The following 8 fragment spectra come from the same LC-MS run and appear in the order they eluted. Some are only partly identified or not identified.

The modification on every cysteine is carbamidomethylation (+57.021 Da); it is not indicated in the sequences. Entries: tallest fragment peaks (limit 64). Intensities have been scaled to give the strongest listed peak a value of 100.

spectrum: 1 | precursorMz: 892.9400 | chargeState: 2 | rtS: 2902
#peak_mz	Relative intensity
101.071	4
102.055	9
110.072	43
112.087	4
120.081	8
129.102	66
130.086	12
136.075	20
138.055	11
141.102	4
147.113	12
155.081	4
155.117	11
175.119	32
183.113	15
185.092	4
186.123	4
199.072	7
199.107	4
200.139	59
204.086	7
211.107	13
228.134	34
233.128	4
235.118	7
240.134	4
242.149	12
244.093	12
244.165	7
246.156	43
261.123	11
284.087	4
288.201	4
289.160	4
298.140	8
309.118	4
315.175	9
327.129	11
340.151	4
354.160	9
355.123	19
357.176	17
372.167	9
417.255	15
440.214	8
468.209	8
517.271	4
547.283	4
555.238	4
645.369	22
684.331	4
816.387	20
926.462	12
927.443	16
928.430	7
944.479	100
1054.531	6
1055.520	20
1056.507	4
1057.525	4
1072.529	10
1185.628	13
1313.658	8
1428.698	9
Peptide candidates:
* NLEN[Deamidated]GALQPSDLDRNK - confident
Precursor mass error: -2.6 ppm; Share of listed intensity explained: 56%; Species: Homo sapiens; Order taken from the database: N1-L2, G5-A6, P9-D11, L12-D13, R14-N15
Assignments: 101.07 is imm. Q; 102.06 is imm. E; 112.09 is imm. R-NH3; 129.10 is y1-H2O; 130.09 is y1-NH3; 147.11 is y1; 185.09 is int(PS); 200.14 is a2; 211.11 is b2-NH3; 228.13 is b2; 242.15 is int(LQ); 244.09 is int(N[Deamidated]GA); 340.15 is b3-NH3; 357.18 is b3; 417.26 is y3; 645.37 is y5; 684.33 is int(PSDLDR); 926.46 is y8-H2O; 927.44 is y8-NH3; 944.48 is y8; 1054.53 is y9-H2O; 1055.52 is y9-NH3; 1072.53 is y9; 1185.63 is y10; 1313.66 is y12; 1428.70 is y13

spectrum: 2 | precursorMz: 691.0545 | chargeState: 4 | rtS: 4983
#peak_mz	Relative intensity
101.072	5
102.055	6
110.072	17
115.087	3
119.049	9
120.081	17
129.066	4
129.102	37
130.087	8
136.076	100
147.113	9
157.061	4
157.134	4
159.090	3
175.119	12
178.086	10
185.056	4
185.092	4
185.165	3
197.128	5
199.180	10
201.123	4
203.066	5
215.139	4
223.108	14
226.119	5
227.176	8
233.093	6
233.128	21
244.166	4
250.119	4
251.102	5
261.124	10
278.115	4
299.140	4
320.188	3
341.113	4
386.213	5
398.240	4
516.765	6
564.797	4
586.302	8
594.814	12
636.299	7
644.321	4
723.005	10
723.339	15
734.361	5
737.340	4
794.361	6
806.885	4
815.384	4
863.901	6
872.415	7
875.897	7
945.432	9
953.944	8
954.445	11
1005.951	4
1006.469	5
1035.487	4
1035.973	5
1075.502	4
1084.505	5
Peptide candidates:
* YSDDNPYYNYYDTYERPRPGGR - confident
Precursor mass error: +1.7 ppm; Share of listed intensity explained: 57%; Species: Homo sapiens; Order taken from the database: Y1-S2, D3-N5, Y10-D12, T13-E15, P17-R18, P19-G21
Assignments: 102.06 is imm. E; 136.08 is imm. Y; 175.12 is y1; 185.06 is int(SD-H2O); 203.07 is int(SD); 223.11 is a2; 233.09 is b2-H2O; 233.13 is int(PY-CO); 250.12 is int(YN-CO); 251.10 is b2; 261.12 is int(PY); 278.12 is int(YN); 320.19 is y6^2+; 386.21 is y4; 398.24 is y7^2+; 586.30 is y10-NH3^2+; 594.81 is y10^2+; 636.30 is y15^3+; 723.01 is y17^3+; 723.34 is y17^3+ iso1; 806.89 is y13-NH3^2+; 815.38 is y13^2+; 863.90 is y14-NH3^2+; 872.42 is y14^2+; 945.43 is y15-NH3^2+; 953.94 is y15^2+; 954.45 is y15^2+ iso1; 1035.49 is y16^2+; 1075.50 is y17-NH3^2+

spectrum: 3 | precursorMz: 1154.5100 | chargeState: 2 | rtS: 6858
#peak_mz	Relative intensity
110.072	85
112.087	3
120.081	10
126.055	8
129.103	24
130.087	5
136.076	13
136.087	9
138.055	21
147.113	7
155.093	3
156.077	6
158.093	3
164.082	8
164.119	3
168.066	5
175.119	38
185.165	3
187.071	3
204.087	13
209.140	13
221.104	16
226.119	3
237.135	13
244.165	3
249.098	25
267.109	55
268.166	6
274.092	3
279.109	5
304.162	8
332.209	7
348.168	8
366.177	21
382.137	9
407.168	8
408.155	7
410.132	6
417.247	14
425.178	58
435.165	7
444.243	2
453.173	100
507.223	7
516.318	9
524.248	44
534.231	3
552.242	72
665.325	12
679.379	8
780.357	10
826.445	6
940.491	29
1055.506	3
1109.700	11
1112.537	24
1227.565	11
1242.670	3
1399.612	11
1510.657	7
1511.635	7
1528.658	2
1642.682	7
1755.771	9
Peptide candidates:
* ADEHVIDQGDDGDNFYVIER at M+1 - fairly confident
Share of listed intensity explained: 77%; Species: Homo sapiens; Order taken from the database: A1-D2, E3-H4, G9-D10, G12-D13
Assignments: 110.07 is imm. H; 112.09 is imm. R-NH3; 120.08 is imm. F; 136.08 is imm. Y; 158.09 is y1-NH3; 175.12 is y1; 187.07 is b2; 209.14 is int(HV-CO); 237.14 is int(HV); 249.10 is int(EH-H2O); 267.11 is int(EH); 304.16 is y2; 348.17 is int(EHV-H2O); 366.18 is int(EHV); 382.14 is int(DEH); 417.25 is y3; 425.18 is a4; 435.17 is b4-H2O; 453.17 is b4; 516.32 is y4; 524.25 is a5; 534.23 is b5-H2O; 552.24 is b5; 665.33 is b6; 679.38 is y5; 780.36 is b7; 826.45 is y6; 940.49 is y7; 1112.54 is y9; 1227.57 is y10; 1399.61 is y12; 1510.66 is y13-NH3; 1755.77 is y15

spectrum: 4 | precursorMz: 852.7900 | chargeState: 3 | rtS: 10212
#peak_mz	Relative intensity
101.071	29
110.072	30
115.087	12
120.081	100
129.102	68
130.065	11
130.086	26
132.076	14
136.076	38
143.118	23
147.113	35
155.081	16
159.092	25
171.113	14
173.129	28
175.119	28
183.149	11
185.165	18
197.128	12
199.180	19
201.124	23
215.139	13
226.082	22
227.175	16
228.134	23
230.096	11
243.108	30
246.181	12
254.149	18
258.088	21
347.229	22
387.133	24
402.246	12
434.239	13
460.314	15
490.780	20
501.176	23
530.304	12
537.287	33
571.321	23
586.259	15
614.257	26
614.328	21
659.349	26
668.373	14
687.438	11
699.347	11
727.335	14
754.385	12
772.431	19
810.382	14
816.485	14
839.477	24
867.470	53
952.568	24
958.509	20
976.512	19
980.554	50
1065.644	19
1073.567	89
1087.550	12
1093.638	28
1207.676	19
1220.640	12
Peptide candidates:
* LSQERPGVLLNQFPCENLLTVK at M+1 - leaning
* LSQERPGVLLNQ[Deamidated]FPCENLLTVK - doubtful
Species: Homo sapiens
Assignments (best match): 101.07 is imm. Q; 120.08 is imm. F; 129.10 is y1-H2O; 130.09 is y1-NH3; 147.11 is y1; 155.08 is int(PG); 173.13 is a2; 197.13 is int(LT-H2O); 199.18 is int(LL-CO); 201.12 is b2; 215.14 is int(LT); 227.18 is int(LL); 228.13 is int(LN); 243.11 is int(NQ); 246.18 is y2; 254.15 is int(PGV); 347.23 is y3; 387.13 is int(PCE); 434.24 is b8^2+; 460.31 is y4; 490.78 is b9^2+; 501.18 is int(PCEN); 537.29 is y9^2+; 614.26 is int(PCENL); 614.33 is b5; 668.37 is b12^2+; 687.44 is y6; 816.49 is y7; 839.48 is a8; 867.47 is b8; 958.51 is y8-H2O; 976.51 is y8; 980.55 is b9; 1065.64 is a10; 1073.57 is y9; 1093.64 is b10; 1207.68 is b11; 1220.64 is y10

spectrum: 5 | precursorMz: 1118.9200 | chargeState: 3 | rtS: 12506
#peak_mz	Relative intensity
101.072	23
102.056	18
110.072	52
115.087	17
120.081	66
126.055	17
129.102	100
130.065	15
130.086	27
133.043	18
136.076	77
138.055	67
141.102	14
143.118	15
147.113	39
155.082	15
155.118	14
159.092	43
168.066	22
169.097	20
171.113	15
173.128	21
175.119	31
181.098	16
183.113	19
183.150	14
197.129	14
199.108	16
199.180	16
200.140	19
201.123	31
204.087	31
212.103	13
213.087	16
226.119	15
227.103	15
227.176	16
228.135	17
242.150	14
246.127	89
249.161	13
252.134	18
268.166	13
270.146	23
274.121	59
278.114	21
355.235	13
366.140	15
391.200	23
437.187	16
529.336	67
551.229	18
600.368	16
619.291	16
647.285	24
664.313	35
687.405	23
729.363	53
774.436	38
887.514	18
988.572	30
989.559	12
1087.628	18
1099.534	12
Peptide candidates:
* CIYNLLQ[Deamidated]SSSPAVKYEAAGTLVTLSSAPTAIK - leaning
* CIYNLLQSSSPAVKYEAAGTLVTLSSAPTAIK at M+1 - doubtful
Species: Homo sapiens
Assignments (best match): 102.06 is imm. E; 129.10 is y1-H2O; 130.09 is y1-NH3; 133.04 is a1; 136.08 is imm. Y; 147.11 is y1; 246.13 is a2; 252.13 is int(APT-H2O); 268.17 is int(PAV); 270.15 is int(APT); 274.12 is b2; 391.20 is int(IYN); 437.19 is b3; 529.34 is y5; 551.23 is b4; 600.37 is y6; 647.29 is b5-NH3; 664.31 is b5; 687.41 is y7; 774.44 is y8; 887.51 is y9; 988.57 is y10; 1087.63 is y11

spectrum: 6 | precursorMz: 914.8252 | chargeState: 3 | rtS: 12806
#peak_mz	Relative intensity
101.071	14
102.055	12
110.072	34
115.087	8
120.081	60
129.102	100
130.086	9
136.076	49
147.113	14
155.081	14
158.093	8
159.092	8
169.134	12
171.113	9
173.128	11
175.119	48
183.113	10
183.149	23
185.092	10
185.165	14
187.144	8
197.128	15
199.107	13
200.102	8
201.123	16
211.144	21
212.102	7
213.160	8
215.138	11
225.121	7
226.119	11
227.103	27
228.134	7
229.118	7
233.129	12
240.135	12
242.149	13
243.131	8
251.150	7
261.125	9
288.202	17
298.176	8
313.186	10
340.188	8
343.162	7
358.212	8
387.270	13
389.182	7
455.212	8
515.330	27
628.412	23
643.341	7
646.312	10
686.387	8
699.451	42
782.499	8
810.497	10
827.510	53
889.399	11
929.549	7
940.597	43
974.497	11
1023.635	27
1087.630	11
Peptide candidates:
* AEKPLFSSNPELDNLM[Oxidation]IQAIQVLR - fairly confident
Precursor mass error: +4.2 ppm; Share of listed intensity explained: 43%; Order taken from the database: A1-F6, S7-N9, P10-L15
Assignments: 101.07 is imm. Q; 102.06 is imm. E; 120.08 is imm. F; 158.09 is y1-NH3; 175.12 is y1; 288.20 is y2; 313.19 is int(IQA); 340.19 is int(PEL); 343.16 is int(LDN); 358.21 is int(PLF); 387.27 is y3; 455.21 is int(PELD); 515.33 is y4; 628.41 is y5; 686.39 is b6; 699.45 is y6; 827.51 is y7; 940.60 is y8; 974.50 is b9; 1023.64 is y9-CH4SO; 1087.63 is y9

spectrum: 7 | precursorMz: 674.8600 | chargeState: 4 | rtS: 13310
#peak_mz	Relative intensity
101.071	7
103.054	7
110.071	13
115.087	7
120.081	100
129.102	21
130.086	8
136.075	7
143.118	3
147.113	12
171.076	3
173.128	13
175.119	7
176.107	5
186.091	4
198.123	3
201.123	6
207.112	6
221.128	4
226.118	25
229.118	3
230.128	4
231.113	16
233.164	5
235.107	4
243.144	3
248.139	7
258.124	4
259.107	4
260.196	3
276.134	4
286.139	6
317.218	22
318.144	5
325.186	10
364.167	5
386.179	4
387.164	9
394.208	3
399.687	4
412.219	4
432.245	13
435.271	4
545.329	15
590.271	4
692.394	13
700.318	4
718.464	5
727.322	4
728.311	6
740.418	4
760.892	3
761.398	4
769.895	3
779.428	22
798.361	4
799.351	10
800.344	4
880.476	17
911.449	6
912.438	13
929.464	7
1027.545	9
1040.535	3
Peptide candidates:
* QFQFGHALKPQVSSIFTSFLDGLK at M+1 - leaning
* QFQFGHALKPQ[Deamidated]VSSIFTSFLDGLK - doubtful
Species: Homo sapiens
Assignments (best match): 101.07 is a1; 110.07 is imm. H; 120.08 is imm. F; 129.10 is y1-H2O; 130.09 is y1-NH3; 147.11 is y1; 173.13 is int(SI-CO); 198.12 is int(PQ-CO); 201.12 is int(SI); 207.11 is int(SF-CO); 226.12 is int(PQ); 229.12 is int(LD); 235.11 is int(SF); 248.14 is a2; 258.12 is b2-H2O; 259.11 is b2-NH3; 260.20 is y2; 276.13 is b2; 286.14 is int(LDG); 317.22 is y3; 325.19 is int(PQV); 364.17 is b6-H2O^2+; 386.18 is b3-H2O; 387.16 is b3-NH3; 399.69 is b7-H2O^2+; 412.22 is int(PQVS); 432.25 is y4; 545.33 is y5; 590.27 is b5-H2O; 692.39 is y6; 728.31 is b6-NH3; 769.90 is b14-NH3^2+; 779.43 is y7; 798.36 is b7-H2O; 799.35 is b7-NH3; 880.48 is y8; 911.45 is b8-H2O; 912.44 is b8-NH3; 929.46 is b8; 1027.55 is y9; 1040.54 is b9-NH3

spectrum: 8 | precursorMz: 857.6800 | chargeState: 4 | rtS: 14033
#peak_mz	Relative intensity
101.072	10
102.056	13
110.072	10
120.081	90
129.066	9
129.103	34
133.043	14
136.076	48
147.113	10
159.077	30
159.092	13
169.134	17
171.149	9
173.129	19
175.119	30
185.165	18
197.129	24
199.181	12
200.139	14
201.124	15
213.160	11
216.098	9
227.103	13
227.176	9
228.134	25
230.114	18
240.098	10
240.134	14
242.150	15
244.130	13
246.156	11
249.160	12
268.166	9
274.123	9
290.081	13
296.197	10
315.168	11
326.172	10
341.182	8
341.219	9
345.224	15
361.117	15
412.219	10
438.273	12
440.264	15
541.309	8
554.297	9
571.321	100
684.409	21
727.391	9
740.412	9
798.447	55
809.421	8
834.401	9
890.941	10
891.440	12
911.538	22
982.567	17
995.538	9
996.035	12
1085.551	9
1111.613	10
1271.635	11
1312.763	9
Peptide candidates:
* ASVGFGGSCFQKDVLNLVYLCEALNLPEVAR at M+1 - doubtful
* ASVGFGGSCFQKDVLN[Deamidated]LVYLCEALNLPEVAR - doubtful
* ASVGFGGSCFQ[Deamidated]KDVLNLVYLCEALNLPEVAR - doubtful
Species: Homo sapiens
Assignments (best match): 101.07 is imm. Q; 102.06 is imm. E; 120.08 is imm. F; 133.04 is imm. C(cam); 136.08 is imm. Y; 159.08 is b2; 175.12 is y1; 185.17 is int(VL-CO); 200.14 is int(LN-CO); 213.16 is int(VL); 227.10 is int(PE); 228.13 is int(LN); 240.13 is b3-H2O; 244.13 is int(KD); 246.16 is y2; 274.12 is int(LC); 290.08 is int(CE); 315.17 is b4; 326.17 is int(PEV); 341.22 is int(LNL); 345.22 is y3; 361.12 is int(CEA); 438.27 is int(LNLP); 554.30 is y5-NH3; 571.32 is y5; 684.41 is y6; 798.45 is y7; 834.40 is b16^2+; 890.94 is b17^2+; 891.44 is b17^2+ iso1; 911.54 is y8; 982.57 is y9; 1111.61 is y10; 1271.64 is y11

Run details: Sampled organism(s): Homo sapiens. Cells fractionated into secreted, cytoplasmic and nuclear fractions; proteins digested for bottom-up data-dependent LC-MS/MS on a Q Exactive Orbitrap; MaxQuant label-free quantification. Sample conditions: material: primary fibroblasts; treatment: untreated control; extract: cytoplasmic fraction; method: LC-MS/MS data-dependent, Q Exactive, label-free. Digestion protease: trypsin. Fragmentation = HCD.